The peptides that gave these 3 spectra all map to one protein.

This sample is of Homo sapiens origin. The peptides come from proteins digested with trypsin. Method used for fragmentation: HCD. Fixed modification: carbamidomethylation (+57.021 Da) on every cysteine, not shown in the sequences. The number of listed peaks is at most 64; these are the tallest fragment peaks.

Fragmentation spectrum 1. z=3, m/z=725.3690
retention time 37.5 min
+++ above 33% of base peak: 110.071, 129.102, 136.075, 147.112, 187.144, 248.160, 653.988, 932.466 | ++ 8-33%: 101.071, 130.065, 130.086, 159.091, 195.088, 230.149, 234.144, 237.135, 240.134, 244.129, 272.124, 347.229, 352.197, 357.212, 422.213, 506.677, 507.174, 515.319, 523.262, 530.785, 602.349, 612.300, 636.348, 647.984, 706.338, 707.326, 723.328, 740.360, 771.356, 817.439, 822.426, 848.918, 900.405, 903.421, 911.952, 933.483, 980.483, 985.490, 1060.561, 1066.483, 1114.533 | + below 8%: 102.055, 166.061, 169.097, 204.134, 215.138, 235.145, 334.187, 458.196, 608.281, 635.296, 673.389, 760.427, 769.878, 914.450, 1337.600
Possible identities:
#1 TLHGNIWYEKDGSASPAVTK, confident, 99%
Peak assignments: 129.102 (y1-18), 110.071 (imm H), 187.144 (a2), 136.075 (imm Y), 653.988 (y18^3), 248.160 (y2), 932.466 (y10), 147.112 (y1), 352.197 (b3), 817.439 (y9), 515.319 (y5), 911.952 (y17^2), 636.348 (b6), 980.483 (y18^2), 159.091 (imm W), 130.086 (y1-17), 822.426 (b7), 530.785 (y11^2), 422.213 (int(LHGN)), 195.088 (int(HG)), 1060.561 (y11), 244.129 (int(KD)), 523.262 (b5), 985.490 (b8), 230.149 (y2-18), 602.349 (y6), 347.229 (y3), 1114.533 (b9), 673.389 (y7), 215.138 (b2), 102.055 (imm E), 334.187 (b3-18), 169.097 (int(PA)), 769.878 (y14^2), 760.427 (y8)

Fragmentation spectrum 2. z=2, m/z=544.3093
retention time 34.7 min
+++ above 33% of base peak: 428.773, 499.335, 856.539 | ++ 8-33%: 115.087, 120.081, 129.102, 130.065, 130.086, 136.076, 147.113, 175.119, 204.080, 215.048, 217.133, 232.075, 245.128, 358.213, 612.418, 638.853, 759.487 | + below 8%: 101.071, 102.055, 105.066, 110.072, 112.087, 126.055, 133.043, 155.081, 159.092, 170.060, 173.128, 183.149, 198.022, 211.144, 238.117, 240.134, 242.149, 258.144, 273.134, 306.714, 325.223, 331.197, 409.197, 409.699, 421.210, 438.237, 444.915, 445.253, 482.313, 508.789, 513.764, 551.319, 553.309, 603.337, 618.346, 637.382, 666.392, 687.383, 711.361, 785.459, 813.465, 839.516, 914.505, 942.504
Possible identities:
#1 ACPFLPVKR, confident, 99%
Peak assignments: 856.539 (y7), 499.335 (y4), 428.773 (y7^2), 245.128 (int(PF)), 232.075 (b2), 612.418 (y5), 204.080 (a2), 217.133 (int(PF-28)), 175.119 (y1), 759.487 (y6), 120.081 (imm F), 358.213 (int(PFL)), 183.149 (int(LP-28)), 325.223 (int(PVK)), 482.313 (y4-17), 839.516 (y7-17), 508.789 (y8^2), 133.043 (imm C(cam)), 306.714 (y5^2), 211.144 (int(LP)), 112.087 (imm R-17)

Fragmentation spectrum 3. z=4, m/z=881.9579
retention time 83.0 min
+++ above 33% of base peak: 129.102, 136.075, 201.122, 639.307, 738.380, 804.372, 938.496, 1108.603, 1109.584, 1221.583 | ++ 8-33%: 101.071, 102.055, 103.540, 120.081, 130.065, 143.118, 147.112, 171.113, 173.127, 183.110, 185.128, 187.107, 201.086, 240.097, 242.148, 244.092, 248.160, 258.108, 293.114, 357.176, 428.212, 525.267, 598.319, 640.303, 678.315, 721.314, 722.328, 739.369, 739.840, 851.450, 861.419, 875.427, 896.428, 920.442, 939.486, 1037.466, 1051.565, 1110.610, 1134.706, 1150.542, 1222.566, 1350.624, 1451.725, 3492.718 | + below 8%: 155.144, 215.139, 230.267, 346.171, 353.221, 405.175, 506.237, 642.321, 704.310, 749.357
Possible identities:
#1 VTYESEKAELAEQEIAVALQDVGISLVNNYTK, confident, 99%
Peak assignments: 938.496 (y8), 1108.603 (y10), 738.380 (y6), 804.372 (b14^2), 136.075 (imm Y), 639.307 (y5), 1221.583 (b11), 201.122 (b2), 129.102 (y1-18), 939.486 (y26^3), 244.092 (int(QD)), 258.108 (int(EQ)), 242.148 (int(LQ)), 101.071 (imm Q), 185.128 (int(LA)), 173.127 (a2), 739.840 (b13^2), 1150.542 (b10), 525.267 (y4), 1350.624 (b12), 851.450 (y7), 896.428 (b16^2), 1051.565 (y9), 1037.466 (b9), 357.176 (int(LQD)), 293.114 (int(YE)), 201.086 (int(AE)), 171.113 (int(AV)), 248.160 (y2), 428.212 (int(ALQD)), 102.055 (imm E), 143.118 (int(AV-28)), 147.112 (y1), 240.097 (int(EQ-18)), 183.110 (b2-18), 346.171 (b3-18)

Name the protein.
Intermembrane lipid transfer protein VPS13A (VPS13A, Q96RL7).